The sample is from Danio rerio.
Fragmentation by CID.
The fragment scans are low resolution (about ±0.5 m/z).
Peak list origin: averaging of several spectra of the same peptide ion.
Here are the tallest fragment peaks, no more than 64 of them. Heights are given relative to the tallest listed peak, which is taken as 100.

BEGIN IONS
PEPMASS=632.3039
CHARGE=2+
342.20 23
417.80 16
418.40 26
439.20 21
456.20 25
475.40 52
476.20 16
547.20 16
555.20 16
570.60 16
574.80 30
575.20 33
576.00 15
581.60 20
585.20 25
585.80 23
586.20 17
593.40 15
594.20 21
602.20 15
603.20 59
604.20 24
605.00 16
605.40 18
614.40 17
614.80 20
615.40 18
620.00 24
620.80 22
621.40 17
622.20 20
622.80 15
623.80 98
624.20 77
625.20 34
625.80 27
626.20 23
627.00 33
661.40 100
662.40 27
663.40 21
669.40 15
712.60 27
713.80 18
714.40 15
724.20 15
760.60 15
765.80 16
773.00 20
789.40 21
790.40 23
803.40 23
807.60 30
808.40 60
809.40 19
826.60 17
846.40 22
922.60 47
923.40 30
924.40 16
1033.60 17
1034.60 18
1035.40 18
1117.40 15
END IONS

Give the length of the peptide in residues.
11 residues long.

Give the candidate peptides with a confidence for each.
* DPENFWGSIAK [very strong, 99%]

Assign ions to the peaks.
342.20: b3; 418.40: y4; 439.20: b4-NH3; 456.20: b4; 475.40: y5; 476.20: y5 isotope; 575.20: y10++; 585.20: b5-H2O; 603.20: b5; 604.20: b5 isotope; 624.20: precursor-NH3++; 661.40: y6; 662.40: y6 isotope; 789.40: b6; 808.40: y7; 809.40: y7 isotope; 846.40: b7; 922.60: y8; 923.40: y8 isotope; 1117.40: b10

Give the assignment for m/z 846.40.
The peak at m/z 846.40 is assigned to b7, which represents the first 7 residues (DPENFWG), charge 1+.

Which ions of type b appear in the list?
b3, b4, b5, b6, b7 and b10.

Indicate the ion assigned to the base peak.
The ion y6 gives the peak at m/z 661.40; it corresponds to the last 6 residues (WGSIAK), charge 1+.

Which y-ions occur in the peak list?
y4, y5, y6, y7, y8 and y10.